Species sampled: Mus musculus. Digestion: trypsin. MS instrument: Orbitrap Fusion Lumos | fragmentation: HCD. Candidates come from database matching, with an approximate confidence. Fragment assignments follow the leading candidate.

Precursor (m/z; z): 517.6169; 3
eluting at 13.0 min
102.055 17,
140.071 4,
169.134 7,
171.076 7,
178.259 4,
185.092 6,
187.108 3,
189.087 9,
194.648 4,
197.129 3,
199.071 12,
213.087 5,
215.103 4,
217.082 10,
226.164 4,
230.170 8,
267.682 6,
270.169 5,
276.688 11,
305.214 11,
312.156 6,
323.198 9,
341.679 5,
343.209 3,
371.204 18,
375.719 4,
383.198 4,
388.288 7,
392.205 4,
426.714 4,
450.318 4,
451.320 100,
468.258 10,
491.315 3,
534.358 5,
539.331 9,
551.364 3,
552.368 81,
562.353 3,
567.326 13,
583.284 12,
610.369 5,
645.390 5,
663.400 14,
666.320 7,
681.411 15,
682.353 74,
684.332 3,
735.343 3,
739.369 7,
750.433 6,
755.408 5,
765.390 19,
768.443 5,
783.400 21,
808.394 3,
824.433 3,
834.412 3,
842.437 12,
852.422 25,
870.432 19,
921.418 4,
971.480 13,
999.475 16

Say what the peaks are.
* 102.055 = immonium E
* 169.134 = internal-PV-CO
* 171.076 = internal-TS-H2O
* 187.108 = a2
* 189.087 = internal-TS
* 197.129 = internal-PV
* 199.071 = internal-DT-H2O
* 215.103 = b2
* 217.082 = internal-DT
* 226.164 = y1^2
* 267.682 = y2-H2O^2
* 276.688 = y2^2
* 305.214 = cleaved tag
* 312.156 = internal-PVD
* 341.679 = b6^2
* 343.209 = a3
* 371.204 = b3
* 375.719 = y4-H2O^2
* 383.198 = b7-H2O^2
* 392.205 = b7^2
* 426.714 = b8-H2O^2
* 451.320 = y1
* 468.258 = b4
* 534.358 = y2-H2O
* 539.331 = a5
* 552.368 = y2
* 567.326 = b5
* 663.400 = y3-H2O
* 681.411 = y3
* 682.353 = b6
* 750.433 = y4-H2O
* 755.408 = a7
* 765.390 = b7-H2O
* 768.443 = y4
* 783.400 = b7
* 842.437 = a8
* 852.422 = b8-H2O
* 870.432 = b8
* 971.480 = a9
* 999.475 = b9

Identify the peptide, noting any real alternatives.
VDRPVDTSETK[TMTpro]
Reliability: near certain, 99%

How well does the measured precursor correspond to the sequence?
By calculation the m/z is 517.6164, which means an error of +1.0 ppm.

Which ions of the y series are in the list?
y1, y2, y3 and y4.

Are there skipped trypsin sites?
Count: 0.